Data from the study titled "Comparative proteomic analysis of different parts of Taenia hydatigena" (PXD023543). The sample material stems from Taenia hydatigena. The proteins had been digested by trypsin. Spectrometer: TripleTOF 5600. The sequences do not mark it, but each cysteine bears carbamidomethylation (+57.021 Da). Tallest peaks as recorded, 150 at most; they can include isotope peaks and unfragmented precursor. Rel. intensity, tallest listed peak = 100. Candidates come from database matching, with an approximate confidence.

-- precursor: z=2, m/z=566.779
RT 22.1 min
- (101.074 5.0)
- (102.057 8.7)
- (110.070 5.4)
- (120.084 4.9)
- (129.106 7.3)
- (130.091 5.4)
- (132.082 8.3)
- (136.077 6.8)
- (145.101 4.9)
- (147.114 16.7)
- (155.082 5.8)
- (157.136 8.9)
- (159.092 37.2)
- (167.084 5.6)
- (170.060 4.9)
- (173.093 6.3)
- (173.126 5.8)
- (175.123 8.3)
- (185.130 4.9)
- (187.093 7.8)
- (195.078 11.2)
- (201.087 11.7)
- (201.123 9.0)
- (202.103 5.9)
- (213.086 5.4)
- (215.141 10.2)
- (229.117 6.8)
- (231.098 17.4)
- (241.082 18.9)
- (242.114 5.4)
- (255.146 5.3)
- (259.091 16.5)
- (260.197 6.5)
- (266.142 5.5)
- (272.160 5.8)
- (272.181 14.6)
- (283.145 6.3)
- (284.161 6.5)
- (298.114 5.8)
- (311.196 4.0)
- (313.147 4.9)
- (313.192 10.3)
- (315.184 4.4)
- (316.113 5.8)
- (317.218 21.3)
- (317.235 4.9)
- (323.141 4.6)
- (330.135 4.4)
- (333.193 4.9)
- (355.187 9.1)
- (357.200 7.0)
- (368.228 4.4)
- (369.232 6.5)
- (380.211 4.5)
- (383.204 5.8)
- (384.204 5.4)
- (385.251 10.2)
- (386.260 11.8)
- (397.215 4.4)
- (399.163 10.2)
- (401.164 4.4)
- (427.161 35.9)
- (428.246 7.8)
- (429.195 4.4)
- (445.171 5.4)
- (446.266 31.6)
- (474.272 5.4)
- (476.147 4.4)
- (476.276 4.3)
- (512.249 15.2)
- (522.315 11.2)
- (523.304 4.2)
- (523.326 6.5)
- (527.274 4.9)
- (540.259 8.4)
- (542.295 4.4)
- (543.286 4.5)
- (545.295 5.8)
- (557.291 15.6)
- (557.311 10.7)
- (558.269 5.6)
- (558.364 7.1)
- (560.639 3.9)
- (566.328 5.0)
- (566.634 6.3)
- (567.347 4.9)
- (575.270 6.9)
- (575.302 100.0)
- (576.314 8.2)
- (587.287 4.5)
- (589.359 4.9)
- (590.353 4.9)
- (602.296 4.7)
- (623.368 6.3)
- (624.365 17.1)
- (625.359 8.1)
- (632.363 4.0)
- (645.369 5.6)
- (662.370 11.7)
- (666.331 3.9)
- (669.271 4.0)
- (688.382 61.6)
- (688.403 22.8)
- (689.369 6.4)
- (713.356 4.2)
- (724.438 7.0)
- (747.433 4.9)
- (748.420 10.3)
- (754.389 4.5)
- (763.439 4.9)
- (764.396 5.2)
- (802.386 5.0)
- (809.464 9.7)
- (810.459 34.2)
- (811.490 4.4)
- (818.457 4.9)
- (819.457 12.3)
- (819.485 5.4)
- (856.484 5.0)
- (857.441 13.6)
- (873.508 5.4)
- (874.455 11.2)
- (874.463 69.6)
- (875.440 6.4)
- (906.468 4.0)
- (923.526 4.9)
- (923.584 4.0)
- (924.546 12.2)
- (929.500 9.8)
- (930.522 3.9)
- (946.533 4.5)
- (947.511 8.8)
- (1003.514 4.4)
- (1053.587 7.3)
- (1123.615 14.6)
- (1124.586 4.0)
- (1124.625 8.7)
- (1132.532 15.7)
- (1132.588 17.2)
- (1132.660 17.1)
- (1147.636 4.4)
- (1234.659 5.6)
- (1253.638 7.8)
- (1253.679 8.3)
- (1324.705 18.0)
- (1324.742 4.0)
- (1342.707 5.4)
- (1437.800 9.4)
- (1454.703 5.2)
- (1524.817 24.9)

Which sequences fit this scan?
EEWIEEGLK (prob. 99%)

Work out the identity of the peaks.
a1: 102.057
y1: 147.114
W immonium: 159.092
a2: 231.098
b2-H2O: 241.082
b2: 259.091
y2: 260.197
int(EEG): 316.113
y3: 317.218
b3-H2O: 427.161
y4-H2O: 428.246
int(IEEG): 429.195
b3: 445.171
y4: 446.266
y5-H2O: 557.291
parent-NH3(2+): 558.269
y5: 575.302
y6: 688.382
y7-NH3: 857.441
y7: 874.463
y8: 1003.514

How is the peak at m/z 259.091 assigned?
That's b2 at m/z 259.091, in other words the first 2 residues (EE), charge 1+.

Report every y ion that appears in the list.
y1, y2, y3, y4, y5, y6, y7 and y8.

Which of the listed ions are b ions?
b2 and b3.

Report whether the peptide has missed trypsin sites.
Zero missed sites.